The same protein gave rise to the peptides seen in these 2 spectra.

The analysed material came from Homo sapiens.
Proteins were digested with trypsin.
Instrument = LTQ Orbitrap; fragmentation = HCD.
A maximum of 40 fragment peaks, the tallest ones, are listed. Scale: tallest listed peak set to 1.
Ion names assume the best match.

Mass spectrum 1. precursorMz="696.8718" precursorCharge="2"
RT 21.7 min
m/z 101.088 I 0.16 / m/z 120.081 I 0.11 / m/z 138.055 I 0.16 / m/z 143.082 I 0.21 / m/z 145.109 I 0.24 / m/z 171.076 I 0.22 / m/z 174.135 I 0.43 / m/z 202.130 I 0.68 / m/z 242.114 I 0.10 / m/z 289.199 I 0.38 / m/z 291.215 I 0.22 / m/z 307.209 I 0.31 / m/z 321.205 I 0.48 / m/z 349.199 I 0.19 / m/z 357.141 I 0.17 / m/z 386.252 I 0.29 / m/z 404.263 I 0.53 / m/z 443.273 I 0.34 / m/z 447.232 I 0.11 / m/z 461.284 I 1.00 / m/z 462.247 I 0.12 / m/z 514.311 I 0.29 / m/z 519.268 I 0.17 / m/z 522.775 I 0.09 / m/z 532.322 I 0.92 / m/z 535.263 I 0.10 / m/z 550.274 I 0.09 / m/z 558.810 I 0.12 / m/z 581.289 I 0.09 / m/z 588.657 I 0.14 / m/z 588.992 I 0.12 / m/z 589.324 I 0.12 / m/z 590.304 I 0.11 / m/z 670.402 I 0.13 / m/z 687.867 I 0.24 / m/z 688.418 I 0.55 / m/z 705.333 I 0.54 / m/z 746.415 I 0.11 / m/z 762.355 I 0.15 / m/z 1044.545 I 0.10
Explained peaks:
ion	m/z
imm. F	120.081
int(P(ox)G-CO)	143.082
cleaved tag	145.109
int(P(ox)G)	171.076
a1	174.135
b1	202.130
int(P(ox)GA)	242.114
y1	291.215
a2	321.205
b2	349.199
int(P(ox)GAD)	357.141
y2-H2O	386.252
y2	404.263
y3-H2O	443.273
y3	461.284
b3	462.247
y4-H2O	514.311
b4	519.268
y10(2+)	522.775
y4	532.322
b5	590.304
parent-H2O(2+)	687.867
y6	688.418
b6	705.333
b7	762.355
y10	1044.545
Leading candidate: (itraq4)-GFP(ox)GADGVAGP(ox)K(itraq4), highly likely, 90%

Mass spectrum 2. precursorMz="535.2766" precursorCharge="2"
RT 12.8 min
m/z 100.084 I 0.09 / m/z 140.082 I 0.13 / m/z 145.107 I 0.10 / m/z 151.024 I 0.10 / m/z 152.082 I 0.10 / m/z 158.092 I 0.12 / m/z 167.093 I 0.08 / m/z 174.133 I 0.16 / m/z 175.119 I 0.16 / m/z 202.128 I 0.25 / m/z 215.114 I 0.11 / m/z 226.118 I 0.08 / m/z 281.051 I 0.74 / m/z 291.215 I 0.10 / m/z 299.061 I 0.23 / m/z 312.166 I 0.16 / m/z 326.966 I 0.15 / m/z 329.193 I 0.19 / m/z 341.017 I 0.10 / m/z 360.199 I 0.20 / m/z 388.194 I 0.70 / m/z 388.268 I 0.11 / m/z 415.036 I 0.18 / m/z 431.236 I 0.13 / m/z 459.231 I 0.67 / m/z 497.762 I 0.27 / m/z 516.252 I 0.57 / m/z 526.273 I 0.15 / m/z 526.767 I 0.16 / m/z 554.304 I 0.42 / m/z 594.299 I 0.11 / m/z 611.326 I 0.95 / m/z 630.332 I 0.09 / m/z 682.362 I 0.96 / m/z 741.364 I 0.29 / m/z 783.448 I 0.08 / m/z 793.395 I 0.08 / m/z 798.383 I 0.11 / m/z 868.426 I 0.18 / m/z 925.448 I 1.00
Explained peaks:
ion	m/z
cleaved tag	145.107
y1-NH3	158.092
a1	174.133
y1	175.119
b1	202.128
int(PQ)	226.118
y3-NH3	312.166
y3	329.193
a2	360.199
b2	388.194
a3	431.236
b3	459.231
b4	516.252
parent-H2O(2+)	526.273
parent-NH3(2+)	526.767
y5	554.304
y6-NH3	594.299
y6	611.326
y7	682.362
b6	741.364
b7	798.383
y8	868.426
Leading candidate: (itraq4)-GE(cam)AGPQGPR, highly likely, 90%

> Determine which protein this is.
Collagen alpha-1(I) chain (COL1A1, P02452).

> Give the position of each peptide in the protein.
GEAGPQGPR (353-361), GFPGADGVAGPK (494-505).

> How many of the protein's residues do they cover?
1% coverage, from 21 of 1464 residues.